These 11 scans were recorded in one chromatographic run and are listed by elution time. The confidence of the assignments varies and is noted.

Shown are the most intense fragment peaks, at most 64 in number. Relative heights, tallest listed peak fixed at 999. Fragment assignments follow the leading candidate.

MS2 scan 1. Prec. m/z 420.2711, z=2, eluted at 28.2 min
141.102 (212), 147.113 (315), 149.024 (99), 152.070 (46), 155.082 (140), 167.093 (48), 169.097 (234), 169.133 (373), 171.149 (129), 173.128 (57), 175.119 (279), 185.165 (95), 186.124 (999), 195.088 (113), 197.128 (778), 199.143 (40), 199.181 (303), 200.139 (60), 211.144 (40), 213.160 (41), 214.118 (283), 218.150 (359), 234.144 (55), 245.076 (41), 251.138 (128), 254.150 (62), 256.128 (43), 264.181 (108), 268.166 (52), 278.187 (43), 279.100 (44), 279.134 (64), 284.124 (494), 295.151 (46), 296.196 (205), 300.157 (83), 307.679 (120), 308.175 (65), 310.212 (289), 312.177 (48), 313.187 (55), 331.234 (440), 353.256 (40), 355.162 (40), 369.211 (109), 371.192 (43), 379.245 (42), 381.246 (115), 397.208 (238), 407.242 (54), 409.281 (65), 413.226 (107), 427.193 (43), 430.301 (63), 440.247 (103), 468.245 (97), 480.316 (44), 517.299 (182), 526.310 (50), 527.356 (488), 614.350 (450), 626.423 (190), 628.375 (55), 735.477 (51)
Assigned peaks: 147.113 = y(1); 218.150 = y(2); 331.234 = y(3); 430.301 = y(4); 527.356 = y(5); 264.181 = y(5)^2; 626.423 = y(6); 214.118 = b(2); 313.187 = b(3); 200.139 = y(2)-H2O; 186.124 = a(2); 296.196 = VVP internal; 310.212 = PVI internal; 381.246 = PVIA internal; 409.281 = VPVI internal
Putative peptide: NVVPVIAK (99%)
Precursor error: +0.0 ppm
Backbone bonds with an ion: 6 of 7
Neutral mass: 838.528 Da
Residues the ladder does not order: N1-V2

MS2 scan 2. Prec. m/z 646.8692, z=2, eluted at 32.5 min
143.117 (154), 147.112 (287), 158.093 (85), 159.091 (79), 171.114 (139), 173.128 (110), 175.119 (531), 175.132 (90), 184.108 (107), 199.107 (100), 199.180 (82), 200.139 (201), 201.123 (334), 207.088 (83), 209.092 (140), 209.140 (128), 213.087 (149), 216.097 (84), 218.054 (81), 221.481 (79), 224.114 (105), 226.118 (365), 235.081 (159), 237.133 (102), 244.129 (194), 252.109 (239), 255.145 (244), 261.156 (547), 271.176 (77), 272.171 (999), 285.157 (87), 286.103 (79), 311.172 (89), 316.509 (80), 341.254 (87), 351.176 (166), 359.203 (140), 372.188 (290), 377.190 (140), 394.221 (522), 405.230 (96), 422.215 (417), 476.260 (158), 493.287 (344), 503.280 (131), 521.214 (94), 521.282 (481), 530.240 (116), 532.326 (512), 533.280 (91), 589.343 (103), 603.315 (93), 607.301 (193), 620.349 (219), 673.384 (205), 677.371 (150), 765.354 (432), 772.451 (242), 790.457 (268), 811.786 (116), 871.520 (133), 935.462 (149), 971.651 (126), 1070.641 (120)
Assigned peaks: 147.112 = y(1); 261.156 = y(2); 503.280 = y(4); 673.384 = y(6); 772.451 = y(7); 871.520 = y(8); 171.114 = b(2); 285.157 = b(3); 422.215 = b(4); 521.282 = b(5); 620.349 = b(6); 677.371 = b(7); 790.457 = b(8); 244.129 = y(2)-NH3; 372.188 = y(3)-H2O; 603.315 = b(6)-NH3; 143.117 = a(2); 394.221 = a(4); 493.287 = a(5); 351.176 = NHV internal
Putative peptide: GLNHVVGLIENK (99%)
Precursor error: -0.8 ppm
Backbone bonds with an ion: 9 of 11
Neutral mass: 1291.724 Da
Residues the ladder does not order: G1-L2, I9-E10

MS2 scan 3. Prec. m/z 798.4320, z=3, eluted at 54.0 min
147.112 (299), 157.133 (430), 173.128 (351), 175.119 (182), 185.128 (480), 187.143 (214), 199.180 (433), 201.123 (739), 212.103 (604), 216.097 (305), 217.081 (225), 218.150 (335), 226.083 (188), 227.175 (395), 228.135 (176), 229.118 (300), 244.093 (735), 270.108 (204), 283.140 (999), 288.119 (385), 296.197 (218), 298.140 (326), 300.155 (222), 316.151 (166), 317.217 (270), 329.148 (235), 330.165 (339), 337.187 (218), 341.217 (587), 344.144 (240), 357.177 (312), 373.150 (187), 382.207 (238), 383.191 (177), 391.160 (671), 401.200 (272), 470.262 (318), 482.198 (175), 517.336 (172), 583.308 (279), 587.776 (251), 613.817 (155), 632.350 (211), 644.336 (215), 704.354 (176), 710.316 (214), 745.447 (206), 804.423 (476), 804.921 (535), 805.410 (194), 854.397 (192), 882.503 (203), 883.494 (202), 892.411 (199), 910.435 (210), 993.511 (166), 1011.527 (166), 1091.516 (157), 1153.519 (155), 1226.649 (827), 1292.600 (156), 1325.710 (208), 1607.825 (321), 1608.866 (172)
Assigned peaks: 147.112 = y(1); 218.150 = y(2); 317.217 = y(3); 517.336 = y(5); 632.350 = y(6); 745.447 = y(7); 1226.649 = y(11); 613.817 = y(11)^2; 1325.710 = y(12); 1607.825 = y(15); 804.423 = y(15)^2; 185.128 = b(2); 401.200 = b(4); 882.503 = b(9); 201.123 = y(2)-NH3; 383.191 = b(4)-H2O; 583.308 = b(6)-H2O; 157.133 = a(2); 270.108 = ATD-H2O internal; 283.140 = APN internal; 288.119 = ATD internal; 298.140 = DLS-H2O internal; 316.151 = DLS internal; 330.165 = TDL internal; 382.207 = PNAV internal; 482.198 = SQEH internal; 804.921 = y(15)^2 M+1
Putative peptide: LATDLSLAPNAVSQEHLDTVVAK picked at isotope +1 (99%)
Backbone bonds with an ion: 12 of 22
Neutral mass: 2392.274 Da (M+1 peak)
Residues the ladder does not order: L1-A2, T3-D4, L5-A8, N10-A11, S13-H16, T19-V20

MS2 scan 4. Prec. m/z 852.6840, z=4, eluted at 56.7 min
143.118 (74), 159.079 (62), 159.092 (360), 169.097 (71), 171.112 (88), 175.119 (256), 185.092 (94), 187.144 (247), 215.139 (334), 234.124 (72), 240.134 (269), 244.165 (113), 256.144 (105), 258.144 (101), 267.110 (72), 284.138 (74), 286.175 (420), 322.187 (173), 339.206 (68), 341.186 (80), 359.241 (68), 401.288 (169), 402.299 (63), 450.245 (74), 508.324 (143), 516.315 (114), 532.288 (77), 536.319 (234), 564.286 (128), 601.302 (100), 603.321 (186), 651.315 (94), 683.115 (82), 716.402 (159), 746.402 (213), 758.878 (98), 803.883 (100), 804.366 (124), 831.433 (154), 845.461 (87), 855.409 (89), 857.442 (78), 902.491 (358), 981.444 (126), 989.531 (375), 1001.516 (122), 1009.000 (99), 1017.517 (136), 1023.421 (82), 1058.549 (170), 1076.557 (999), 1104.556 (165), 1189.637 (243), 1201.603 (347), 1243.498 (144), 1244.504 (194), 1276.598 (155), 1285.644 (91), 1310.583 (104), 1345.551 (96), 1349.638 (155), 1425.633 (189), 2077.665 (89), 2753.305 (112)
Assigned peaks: 175.119 = y(1); 401.288 = y(3); 516.315 = y(4); 746.402 = y(6); 845.461 = y(7); 902.491 = y(8); 989.531 = y(9); 1076.557 = y(10); 1189.637 = y(11); 215.139 = b(2); 286.175 = b(3); 536.319 = b(5); 758.878 = b(13)^2; 1058.549 = y(10)-H2O; 1001.516 = y(18)-NH3^2; 1285.644 = y(23)-H2O^2; 857.442 = b(15)-NH3^2; 187.144 = a(2); 508.324 = a(5); 240.134 = EK-H2O internal; 256.144 = PW-CO internal; 258.144 = EK internal; 267.110 = HE internal; 284.138 = PW internal; 322.187 = AIH internal; 159.092 = immonium W
Putative peptide: TLAIHPWTTTHEQLTDDEKISSGVTEDLIR picked at isotope +1 (90%)
Backbone bonds with an ion: 13 of 29
Neutral mass: 3406.707 Da (M+1 peak)
Residues the ladder does not order: T1-L2, I4-H5, P6-Q13, L14-K19, T25-E26

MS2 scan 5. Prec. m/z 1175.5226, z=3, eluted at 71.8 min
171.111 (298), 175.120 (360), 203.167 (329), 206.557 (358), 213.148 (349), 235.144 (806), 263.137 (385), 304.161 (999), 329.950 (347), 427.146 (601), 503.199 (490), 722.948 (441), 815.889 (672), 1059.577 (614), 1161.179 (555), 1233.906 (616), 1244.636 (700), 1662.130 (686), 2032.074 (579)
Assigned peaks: 175.120 = y(1); 304.161 = y(2); 1244.636 = y(11); 815.889 = y(15)^2; 263.137 = b(2); 235.144 = a(2)
Putative peptide: VYEEGEAELLAEEEGEDAEADADILAGERDER picked at isotope +2 (60%); something unlisted (40%)
Neutral mass: 3523.546 Da (M+2 peak)

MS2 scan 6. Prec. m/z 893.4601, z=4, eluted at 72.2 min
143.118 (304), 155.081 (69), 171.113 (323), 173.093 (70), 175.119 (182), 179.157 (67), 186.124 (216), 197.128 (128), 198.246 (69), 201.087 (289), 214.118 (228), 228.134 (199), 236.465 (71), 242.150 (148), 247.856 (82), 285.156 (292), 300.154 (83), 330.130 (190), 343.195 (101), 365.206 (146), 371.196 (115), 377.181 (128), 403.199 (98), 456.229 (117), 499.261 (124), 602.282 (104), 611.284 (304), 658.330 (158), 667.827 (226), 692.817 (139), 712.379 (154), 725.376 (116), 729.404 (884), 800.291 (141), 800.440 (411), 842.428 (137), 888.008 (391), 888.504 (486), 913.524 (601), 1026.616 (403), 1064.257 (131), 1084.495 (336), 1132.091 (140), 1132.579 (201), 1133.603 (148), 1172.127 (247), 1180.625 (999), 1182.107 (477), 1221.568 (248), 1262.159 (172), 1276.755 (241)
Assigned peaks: 175.119 = y(1); 729.404 = y(6); 365.206 = y(6)^2; 800.440 = y(7); 913.524 = y(8); 1026.616 = y(9); 1276.755 = y(11); 888.008 = y(16)^2; 1132.091 = y(22)^2; 1180.625 = y(23)^2; 1262.159 = y(24)^2; 171.113 = b(2); 242.150 = b(3); 371.196 = b(4); 712.379 = y(6)-NH3; 143.118 = a(2); 343.195 = a(4); 155.081 = PG internal; 173.093 = AE-CO internal; 186.124 = NV-CO internal; 201.087 = AE internal; 214.118 = NV internal; 228.134 = IN internal; 285.156 = GIN internal; 330.130 = AEE internal; 377.181 = NVY internal; 888.504 = y(16)^2 M+1
Putative peptide: GLAEEYGINVYPGTGSADGIRGDHIIIAPPFNVR picked at isotope +2 (85%); something unlisted (15%)
Backbone bonds with an ion: 13 of 33
Neutral mass: 3569.811 Da (M+2 peak)
Residues the ladder does not order: G1-L2, E5-V10, G13-D18, G19-D23, H24-I25, P29-V33

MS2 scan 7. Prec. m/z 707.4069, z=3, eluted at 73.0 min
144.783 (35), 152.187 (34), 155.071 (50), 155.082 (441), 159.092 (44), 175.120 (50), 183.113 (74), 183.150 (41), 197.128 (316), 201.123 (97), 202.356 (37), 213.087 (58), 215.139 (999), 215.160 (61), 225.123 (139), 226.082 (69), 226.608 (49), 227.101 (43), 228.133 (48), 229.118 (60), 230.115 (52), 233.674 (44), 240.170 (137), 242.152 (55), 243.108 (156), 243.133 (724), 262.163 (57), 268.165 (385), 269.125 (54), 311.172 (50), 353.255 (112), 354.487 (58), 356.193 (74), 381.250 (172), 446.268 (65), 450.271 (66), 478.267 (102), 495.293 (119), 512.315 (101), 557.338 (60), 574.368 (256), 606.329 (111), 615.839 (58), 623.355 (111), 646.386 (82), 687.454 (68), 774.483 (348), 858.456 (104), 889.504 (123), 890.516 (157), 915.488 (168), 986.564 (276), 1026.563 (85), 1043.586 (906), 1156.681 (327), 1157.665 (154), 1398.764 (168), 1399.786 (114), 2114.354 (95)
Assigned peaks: 574.368 = y(5); 687.454 = y(6); 774.483 = y(7); 889.504 = y(8); 986.564 = y(9); 1043.586 = y(10); 1156.681 = y(11); 1398.764 = y(13); 243.133 = b(2); 557.338 = y(5)-NH3; 1026.563 = y(10)-NH3; 225.123 = b(2)-H2O; 478.267 = b(5)-H2O; 215.139 = a(2); 155.082 = PG internal; 183.113 = SL-H2O internal; 197.128 = VP internal; 201.123 = SL internal; 213.087 = PD internal; 228.133 = LN internal; 242.152 = QL internal; 243.108 = NQ internal; 268.165 = PGI internal; 356.193 = LNQ internal; 381.250 = PGIL internal; 495.293 = PGILN internal; 623.355 = PGILNQ internal
Putative peptide: ELVPGILNQLGPDSLASLRK (90%)
Precursor error: -0.6 ppm
Backbone bonds with an ion: 9 of 19
Neutral mass: 2119.199 Da
Residues the ladder does not order: E1-L2, V3-L7, N8-Q9, A16-K20

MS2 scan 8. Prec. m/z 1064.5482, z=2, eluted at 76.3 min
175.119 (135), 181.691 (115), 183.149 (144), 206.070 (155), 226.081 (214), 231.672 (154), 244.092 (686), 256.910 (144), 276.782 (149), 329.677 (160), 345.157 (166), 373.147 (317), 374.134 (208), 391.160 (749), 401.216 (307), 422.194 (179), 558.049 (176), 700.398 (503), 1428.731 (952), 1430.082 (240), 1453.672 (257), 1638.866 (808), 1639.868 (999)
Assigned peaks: 175.119 = y(1); 401.216 = y(3); 700.398 = y(6); 1428.731 = y(13); 1638.866 = y(15); 244.092 = b(2); 391.160 = b(3); 226.081 = b(2)-H2O; 373.147 = b(3)-H2O; 374.134 = b(3)-NH3; 1639.868 = y(15) M+1
Putative peptide: QDFVPIPTLNTSDLSVPER (90%)
Precursor error: -1.4 ppm
Backbone bonds with an ion: 7 of 18
Neutral mass: 2127.082 Da
Residues the ladder does not order: Q1-D2, P5-I6, P7-D13, L14-V16, P17-E18

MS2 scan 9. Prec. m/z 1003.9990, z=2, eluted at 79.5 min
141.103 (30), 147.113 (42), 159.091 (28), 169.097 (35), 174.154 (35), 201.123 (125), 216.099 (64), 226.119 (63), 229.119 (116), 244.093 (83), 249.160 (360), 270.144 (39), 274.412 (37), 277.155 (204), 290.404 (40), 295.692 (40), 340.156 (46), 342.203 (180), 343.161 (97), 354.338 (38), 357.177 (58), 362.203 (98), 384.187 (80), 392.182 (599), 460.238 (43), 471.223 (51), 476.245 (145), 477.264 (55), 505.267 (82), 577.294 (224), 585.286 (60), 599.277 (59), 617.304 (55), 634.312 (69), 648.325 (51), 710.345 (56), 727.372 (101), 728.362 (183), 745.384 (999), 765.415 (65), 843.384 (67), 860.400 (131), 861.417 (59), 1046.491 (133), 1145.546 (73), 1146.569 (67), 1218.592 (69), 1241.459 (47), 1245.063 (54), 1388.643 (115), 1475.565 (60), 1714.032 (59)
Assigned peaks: 147.113 = y(1); 362.203 = y(3); 476.245 = y(4); 577.294 = y(5); 648.325 = y(6); 745.384 = y(7); 860.400 = y(8); 1046.491 = y(9); 1145.546 = y(10); 1388.643 = y(12); 277.155 = b(2); 392.182 = b(3); 505.267 = b(4); 1146.569 = b(9); 727.372 = y(7)-H2O; 728.362 = y(7)-NH3; 843.384 = y(8)-NH3; 249.160 = a(2); 141.103 = PA-CO internal; 169.097 = PA internal; 201.123 = ID-CO internal; 216.099 = TN internal; 229.119 = ID internal; 244.093 = NE internal; 270.144 = PAT internal; 342.203 = IDL internal; 343.161 = NEV internal; 357.177 = LNE internal; 384.187 = PATN internal; 471.223 = PATNS internal; 599.277 = PATNSQ internal; 159.091 = immonium W
Putative peptide: YIDLLNEVWDPATNSQK picked at isotope +1 (99%)
Backbone bonds with an ion: 13 of 16
Neutral mass: 2005.983 Da (M+1 peak)
Residues the ladder does not order: Y1-I2, N6-E7, S15-Q16

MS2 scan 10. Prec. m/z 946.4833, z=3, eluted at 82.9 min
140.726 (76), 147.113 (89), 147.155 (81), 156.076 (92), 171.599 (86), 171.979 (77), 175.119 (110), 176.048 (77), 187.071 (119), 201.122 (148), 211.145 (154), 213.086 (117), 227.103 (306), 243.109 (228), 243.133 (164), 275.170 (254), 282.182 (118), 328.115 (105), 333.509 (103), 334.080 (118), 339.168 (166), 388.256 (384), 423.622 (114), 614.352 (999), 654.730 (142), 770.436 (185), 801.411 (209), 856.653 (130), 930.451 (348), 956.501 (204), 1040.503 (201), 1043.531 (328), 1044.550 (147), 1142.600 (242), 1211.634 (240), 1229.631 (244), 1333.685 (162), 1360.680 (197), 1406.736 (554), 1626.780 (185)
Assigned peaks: 147.113 = y(1); 275.170 = y(3); 388.256 = y(4); 614.352 = y(6); 770.436 = y(8); 956.501 = y(10); 201.122 = b(2); 801.411 = b(7); 930.451 = b(8); 1043.531 = b(9); 1142.600 = b(10); 1229.631 = b(11); 1360.680 = b(12); 282.182 = b(3)-H2O; 1211.634 = b(11)-H2O; 187.071 = GE internal; 227.103 = PE internal; 243.133 = EL internal
Putative peptide: TVVERTDELVSMLENYGEGVPEIGAK picked at isotope +2 (85%); something unlisted (15%)
Backbone bonds with an ion: 13 of 25
Neutral mass: 2836.428 Da (M+2 peak)
Residues the ladder does not order: T1-V2, V3-D7, L13-Y16, G17-E18, G19-V20, P21-E22, G24-A25

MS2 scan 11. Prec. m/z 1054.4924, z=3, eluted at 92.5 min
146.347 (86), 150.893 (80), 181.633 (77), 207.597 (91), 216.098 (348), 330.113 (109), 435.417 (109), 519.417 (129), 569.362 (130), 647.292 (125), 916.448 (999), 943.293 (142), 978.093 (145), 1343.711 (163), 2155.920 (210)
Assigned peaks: 916.448 = y(8); 1343.711 = y(12); 216.098 = b(2); 330.113 = b(3)-NH3
Putative peptide: TNMTDYVANLYC(+57.02)ELEGLKEPPAEFAER picked at isotope +1 (60%); something unlisted (40%)
Neutral mass: 3160.455 Da (M+1 peak)

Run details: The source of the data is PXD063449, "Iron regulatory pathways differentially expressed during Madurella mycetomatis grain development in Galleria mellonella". Sampled organism(s): Madurella mycetomatis. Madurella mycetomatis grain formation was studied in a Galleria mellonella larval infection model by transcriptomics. Conditions of this sample: strain: MM55; material: mycelia; treatment: iron limitation; time: 7 days; medium: iron-deplete yeast nitrogen base with glucose and glutamine, pH 6.5; extract: SDS lysate, FASP tryptic digest. Enzyme used for proteolysis: trypsin. Precursors were fragmented using HCD; instrument: Q Exactive.